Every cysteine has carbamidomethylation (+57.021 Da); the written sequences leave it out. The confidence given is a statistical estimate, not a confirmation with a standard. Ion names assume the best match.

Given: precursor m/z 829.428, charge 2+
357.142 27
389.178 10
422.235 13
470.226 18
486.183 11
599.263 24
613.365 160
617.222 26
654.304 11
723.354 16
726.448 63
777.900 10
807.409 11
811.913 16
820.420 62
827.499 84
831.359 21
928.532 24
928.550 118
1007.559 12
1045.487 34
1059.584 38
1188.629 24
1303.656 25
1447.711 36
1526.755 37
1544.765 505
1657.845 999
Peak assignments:
1657.85,precursor
1544.77,y14
613.37,y5
928.55,y8
827.50,y7
726.45,y6
820.42,precursor-H2O(2+)
1059.58,y9
1526.76,y14-H2O
1447.71,y13
1045.49,b10
357.14,internal-PGSD
617.22,internal-PGSDEM
1303.66,y11
599.26,b6
1188.63,y10
831.36,b8
470.23,b5
486.18,internal-PGSDE
Peptide call: LPGSDEMTTLPEVLR [secure]
Modifications: none
Formula: C71H120N18O25S
Intensity explained: 95%
Neutral mass: 1656.841 Da
Residues the ladder does not order: G3-S4, P11-R15

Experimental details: For digestion, trypsin was used. Recorded on timsTOF Pro.